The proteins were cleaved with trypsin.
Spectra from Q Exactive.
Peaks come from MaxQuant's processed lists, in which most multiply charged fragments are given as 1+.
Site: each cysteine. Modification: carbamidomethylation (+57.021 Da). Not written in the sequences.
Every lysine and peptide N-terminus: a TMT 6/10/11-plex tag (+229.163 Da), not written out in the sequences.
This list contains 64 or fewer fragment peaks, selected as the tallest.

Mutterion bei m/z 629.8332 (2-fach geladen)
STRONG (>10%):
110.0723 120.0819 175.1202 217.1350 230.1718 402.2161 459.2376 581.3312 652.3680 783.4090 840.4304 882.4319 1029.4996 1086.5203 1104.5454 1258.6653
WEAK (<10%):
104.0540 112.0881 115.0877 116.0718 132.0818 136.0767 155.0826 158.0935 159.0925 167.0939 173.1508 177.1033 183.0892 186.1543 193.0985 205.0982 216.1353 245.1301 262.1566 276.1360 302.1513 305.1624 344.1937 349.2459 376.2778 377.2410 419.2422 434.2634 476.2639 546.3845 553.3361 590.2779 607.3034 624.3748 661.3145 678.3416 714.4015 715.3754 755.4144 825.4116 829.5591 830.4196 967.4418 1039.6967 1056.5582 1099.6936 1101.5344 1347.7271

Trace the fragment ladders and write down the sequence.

Precursor m/z 629.8332, charge 2+, neutral mass 1257.652 Da.

y-ion series, C-terminus onward, starting at 19.018 (water plus a proton):
y1 175.1202: +156.1024 = R
y3 419.2422: +244.1220 = maybe F + P, or L/I + M; order not shown
y4 476.2639: +57.0217 = G
y5 607.3034: +131.0395 = M
y6 678.3416: +71.0382 = A
y7 825.4116: +147.0700 = F
y8 882.4319: +57.0203 = G
Last y ion to whole peptide (MH+): 376.23 = F with the terminal +229.16

Reading the b ions from the N-terminus, with a proton (1.007) as the start:
b1 377.2410: +376.2337 = F with the terminal +229.16
b2 434.2634: +57.0224 = G
b3 581.3312: +147.0678 = F
b4 652.3680: +71.0368 = A
b5 783.4090: +131.0410 = M
b6 840.4304: +57.0214 = G
Last b ion to MH+ minus water: 400.22 = residues not identified by this step

Putting the steps together: FGFAMG(244.1220 Da)R. This is not a full sequence.

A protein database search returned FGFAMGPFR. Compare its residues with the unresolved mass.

244.1220: PF, 244.121 by calculation
Total: 1257.653 Da calculated, 1257.652 Da from the precursor.

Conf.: secure, 99%
Interpreted peaks:
104.0540,Imm-M
112.0881,Imm-R-NH3
120.0819,Imm-F
158.0935,y1-NH3
175.1202,y1
230.1718,whole tag
276.1360,internal GFA
302.1513,internal GPF
305.1624,y2-NH3
349.2459,a1
377.2410,b1
402.2161,y3-NH3
419.2422,y3
434.2634,b2
459.2376,y4-NH3
476.2639,y4
553.3361,a3
581.3312,b3
590.2779,y5-NH3
607.3034,y5
624.3748,a4
652.3680,b4
661.3145,y6-NH3
678.3416,y6
755.4144,a5
783.4090,b5
825.4116,y7
840.4304,b6
882.4319,y8
1258.6653,parent